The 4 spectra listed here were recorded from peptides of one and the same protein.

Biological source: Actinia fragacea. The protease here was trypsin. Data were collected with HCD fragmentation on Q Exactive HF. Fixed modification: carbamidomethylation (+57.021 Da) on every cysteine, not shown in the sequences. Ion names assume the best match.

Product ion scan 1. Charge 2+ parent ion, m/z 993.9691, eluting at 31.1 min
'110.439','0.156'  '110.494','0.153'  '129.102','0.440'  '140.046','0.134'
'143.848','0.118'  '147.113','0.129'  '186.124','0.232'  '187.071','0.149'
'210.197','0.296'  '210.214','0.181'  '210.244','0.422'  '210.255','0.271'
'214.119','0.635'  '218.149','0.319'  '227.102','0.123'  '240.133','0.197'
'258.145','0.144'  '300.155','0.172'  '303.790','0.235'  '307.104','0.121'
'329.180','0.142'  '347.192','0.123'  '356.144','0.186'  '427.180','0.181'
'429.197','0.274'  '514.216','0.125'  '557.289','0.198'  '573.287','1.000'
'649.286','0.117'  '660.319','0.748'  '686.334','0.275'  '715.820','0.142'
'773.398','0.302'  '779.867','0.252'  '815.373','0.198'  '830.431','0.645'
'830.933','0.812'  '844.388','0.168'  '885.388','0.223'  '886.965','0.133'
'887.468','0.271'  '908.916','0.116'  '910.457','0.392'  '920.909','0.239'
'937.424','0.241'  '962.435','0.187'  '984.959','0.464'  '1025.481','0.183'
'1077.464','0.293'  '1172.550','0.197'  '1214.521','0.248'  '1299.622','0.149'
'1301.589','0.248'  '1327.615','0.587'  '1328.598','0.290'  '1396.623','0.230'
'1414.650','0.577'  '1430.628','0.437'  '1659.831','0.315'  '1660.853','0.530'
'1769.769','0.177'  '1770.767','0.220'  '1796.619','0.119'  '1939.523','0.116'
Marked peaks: y1 (147.11), y2 (218.15), y3 (347.19), y5 (573.29), y6 (660.32), y7 (773.40), y8 (910.46), y9 (1025.48), y10 (1172.55), y11 (1301.59), y12 (1430.63), y12 2+ (715.82), y13 2+ (779.87), y14 2+ (844.39), y15 2+ (908.92), y16 2+ (937.42), b3 (300.16), b4 (429.20), b5 (557.29), b6 (686.33), b7 (815.37), b8 (962.44), b9 (1077.46), b10 (1214.52), b11 (1327.62), b12 (1414.65), b15 (1769.77), b15 2+ (885.39), b16 2+ (920.91), y1-H2O (129.10), y3-H2O (329.18), b12-H2O (1396.62), prec-H2O 2+ (984.96), internal GE (187.07), internal PE (227.10), internal EK-H2O (240.13), internal EK (258.15), internal PEE (356.14), internal PEEA (427.18), b15 13C (1770.77)
Sequences that fit:
1. LGEEKEEFDHLSPEEAK: 99%

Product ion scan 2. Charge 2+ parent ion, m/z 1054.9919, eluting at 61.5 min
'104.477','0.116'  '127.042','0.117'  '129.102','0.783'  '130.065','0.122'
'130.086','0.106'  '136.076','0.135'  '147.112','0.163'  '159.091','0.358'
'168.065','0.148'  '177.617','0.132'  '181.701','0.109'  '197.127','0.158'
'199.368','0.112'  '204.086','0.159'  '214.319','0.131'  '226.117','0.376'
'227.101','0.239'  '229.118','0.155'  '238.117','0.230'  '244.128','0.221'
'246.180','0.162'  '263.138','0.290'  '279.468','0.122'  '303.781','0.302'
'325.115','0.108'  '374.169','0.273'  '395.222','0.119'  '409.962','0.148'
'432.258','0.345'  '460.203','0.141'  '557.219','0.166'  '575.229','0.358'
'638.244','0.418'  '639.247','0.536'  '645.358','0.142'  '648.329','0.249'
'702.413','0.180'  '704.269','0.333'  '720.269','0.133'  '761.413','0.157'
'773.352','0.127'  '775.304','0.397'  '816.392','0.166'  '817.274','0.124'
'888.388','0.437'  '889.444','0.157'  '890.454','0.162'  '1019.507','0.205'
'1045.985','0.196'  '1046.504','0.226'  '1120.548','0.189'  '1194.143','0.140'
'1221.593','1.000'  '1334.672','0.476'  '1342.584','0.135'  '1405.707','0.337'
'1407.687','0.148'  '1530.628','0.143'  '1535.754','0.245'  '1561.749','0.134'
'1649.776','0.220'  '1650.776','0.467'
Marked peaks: y1 (147.11), y2 (246.18), y3 (432.26), y5 (648.33), y6 (761.41), y7 (890.45), y8 (1019.51), y9 (1120.55), y10 (1221.59), y11 (1334.67), y12 (1405.71), y14 (1649.78), y15 2+ (889.44), b4 (460.20), b5 (575.23), b6 (704.27), b7 (775.30), b8 (888.39), y1-H2O (129.10), y1-NH3 (130.09), y14-H2O 2+ (816.39), b5-H2O (557.22), prec-H2O 2+ (1045.99), internal DK (244.13), Imm-W (159.09)
Sequences that fit:
1. DTDKDEAITTEELTDWVK: 99%

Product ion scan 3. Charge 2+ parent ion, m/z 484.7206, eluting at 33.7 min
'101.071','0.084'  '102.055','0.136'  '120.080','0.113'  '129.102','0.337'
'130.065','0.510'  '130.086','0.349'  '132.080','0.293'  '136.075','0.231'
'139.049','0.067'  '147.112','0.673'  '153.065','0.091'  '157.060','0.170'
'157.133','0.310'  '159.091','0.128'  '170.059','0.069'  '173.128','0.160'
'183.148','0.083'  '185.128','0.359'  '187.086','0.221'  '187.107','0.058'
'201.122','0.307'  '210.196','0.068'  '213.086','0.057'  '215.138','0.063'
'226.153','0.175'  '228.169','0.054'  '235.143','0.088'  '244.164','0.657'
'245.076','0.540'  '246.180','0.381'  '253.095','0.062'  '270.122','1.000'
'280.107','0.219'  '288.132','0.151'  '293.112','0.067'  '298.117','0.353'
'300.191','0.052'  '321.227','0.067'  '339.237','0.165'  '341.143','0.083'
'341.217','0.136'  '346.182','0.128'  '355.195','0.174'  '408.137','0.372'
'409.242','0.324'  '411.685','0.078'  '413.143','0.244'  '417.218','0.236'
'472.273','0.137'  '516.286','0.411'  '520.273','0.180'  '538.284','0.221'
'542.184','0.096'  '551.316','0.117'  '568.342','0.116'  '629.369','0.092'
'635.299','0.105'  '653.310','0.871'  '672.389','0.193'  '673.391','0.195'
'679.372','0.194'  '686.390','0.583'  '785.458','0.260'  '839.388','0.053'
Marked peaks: y1 (147.11), y2 (246.18), y3 (409.24), y4 (538.28), y5 (653.31), y6 (839.39), y1-H2O (129.10), y1-NH3 (130.09), y2-H2O (228.17), y4-H2O (520.27), y5-H2O (635.30), y6-NH3 2+ (411.69), b2-H2O (298.12), b3-H2O (413.14), b4-H2O (542.18), a1 (102.06), a2 (288.13), internal DEY (408.14), Imm-Y (136.08), Imm-W (159.09)
Sequences that fit:
1. EWDEYVK: 99%

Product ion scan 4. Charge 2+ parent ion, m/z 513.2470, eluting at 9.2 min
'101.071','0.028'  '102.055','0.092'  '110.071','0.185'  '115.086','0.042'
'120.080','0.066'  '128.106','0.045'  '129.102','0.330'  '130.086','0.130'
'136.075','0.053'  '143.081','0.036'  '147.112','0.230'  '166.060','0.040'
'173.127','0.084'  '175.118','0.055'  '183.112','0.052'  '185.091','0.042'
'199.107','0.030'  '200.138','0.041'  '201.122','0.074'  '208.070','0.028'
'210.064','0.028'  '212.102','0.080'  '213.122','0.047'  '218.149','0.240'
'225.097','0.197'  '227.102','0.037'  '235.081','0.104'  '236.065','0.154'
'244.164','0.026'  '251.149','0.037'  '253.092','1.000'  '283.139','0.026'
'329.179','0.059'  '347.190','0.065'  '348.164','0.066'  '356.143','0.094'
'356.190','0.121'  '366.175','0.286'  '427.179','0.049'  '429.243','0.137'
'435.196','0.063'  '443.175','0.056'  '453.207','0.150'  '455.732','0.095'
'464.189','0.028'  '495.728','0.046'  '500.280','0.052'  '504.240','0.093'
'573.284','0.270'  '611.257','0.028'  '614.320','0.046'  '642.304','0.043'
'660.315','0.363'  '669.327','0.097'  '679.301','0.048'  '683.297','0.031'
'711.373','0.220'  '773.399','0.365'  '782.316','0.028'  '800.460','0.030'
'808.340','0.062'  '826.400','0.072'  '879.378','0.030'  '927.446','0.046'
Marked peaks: y1 (147.11), y2 (218.15), y3 (347.19), y5 (573.28), y6 (660.32), y7 (773.40), y8 2+ (455.73), b2 (253.09), b3 (366.18), b4 (453.21), b6 (679.30), b7 (808.34), b8 (879.38), y1-H2O (129.10), y1-NH3 (130.09), y2-H2O (200.14), y2-NH3 (201.12), y3-H2O (329.18), y6-H2O (642.30), b2-H2O (235.08), b3-H2O (348.16), b4-H2O (435.20), a2 (225.10), prec-H2O 2+ (504.24), internal SP (185.09), internal PE-CO (199.11), internal PE (227.10), internal HL (251.15), internal PEE (356.14), internal PEEA (427.18), internal SPEE (443.18), Imm-E (102.06), Imm-H (110.07)
Sequences that fit:
1. DHLSPEEAK: 99%

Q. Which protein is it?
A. Reticulocalbin-3 (LOC116294961, A0A6P8HQ76, Actinia tenebrosa).

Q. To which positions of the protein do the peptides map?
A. LGEEKEEFDHLSPEEAK (55-71), DHLSPEEAK (63-71), DTDKDEAITTEELTDWVK (82-99), EWDEYVK (126-132).

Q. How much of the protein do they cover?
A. 14% coverage, from 42 of 310 residues.